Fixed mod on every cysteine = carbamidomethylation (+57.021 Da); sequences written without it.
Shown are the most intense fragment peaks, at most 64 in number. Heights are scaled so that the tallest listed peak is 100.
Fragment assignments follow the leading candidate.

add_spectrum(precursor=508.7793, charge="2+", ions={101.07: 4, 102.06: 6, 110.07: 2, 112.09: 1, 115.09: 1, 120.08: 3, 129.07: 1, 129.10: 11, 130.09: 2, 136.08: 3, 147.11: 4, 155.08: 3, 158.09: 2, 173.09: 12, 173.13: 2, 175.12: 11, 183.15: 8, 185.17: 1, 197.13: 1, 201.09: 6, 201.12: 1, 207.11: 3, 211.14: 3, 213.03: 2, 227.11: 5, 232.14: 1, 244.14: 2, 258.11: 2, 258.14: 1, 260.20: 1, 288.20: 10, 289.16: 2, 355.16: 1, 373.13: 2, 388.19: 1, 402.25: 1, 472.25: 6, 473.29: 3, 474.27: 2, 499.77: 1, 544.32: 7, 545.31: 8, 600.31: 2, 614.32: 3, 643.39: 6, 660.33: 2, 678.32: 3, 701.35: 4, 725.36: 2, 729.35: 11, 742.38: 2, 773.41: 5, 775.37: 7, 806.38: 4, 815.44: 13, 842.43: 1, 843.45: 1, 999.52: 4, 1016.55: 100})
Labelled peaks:
* 175.12 = y1 +R
* 288.20 = y2 +L
* 545.31 = y4 +QE
* 660.33 = y5 +D
* 773.41 = y6 +L
* 244.14 = b2 +SR
* 472.25 = b4 +LD
* 600.31 = b5 +Q
* 729.35 = b6 +E
* 842.43 = b7 +L
* 158.09 = y1-NH3
* 227.11 = b2-NH3
* 701.35 = a6
* 499.77 = precursor-H2O^2
* 1016.55 = precursor
* 373.13 = internal DQE
* 101.07 = immonium Q
* 102.06 = immonium E
* 112.09 = immonium R-NH3
Likeliest peptide: SRLDQELR
Posterior probability: 99%
PTMs: none | Molecular formula: C41H73N15O15 | Monoisotopic mass: 1015.5411 Da | Mass error: +2.9 ppm | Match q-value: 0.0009 | Residues whose order the peaks leave open: S1-R2

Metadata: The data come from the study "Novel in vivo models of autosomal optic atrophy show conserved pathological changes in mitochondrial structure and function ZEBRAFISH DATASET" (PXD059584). Sample from Danio rerio. Sample conditions: material: larval heads. The digesting enzyme was trypsin. The mass spectrometer used for acquisition was Q Exactive. These are deconvoluted peaks, so an ion of higher charge, the precursor included, can appear at its 1+ m/z.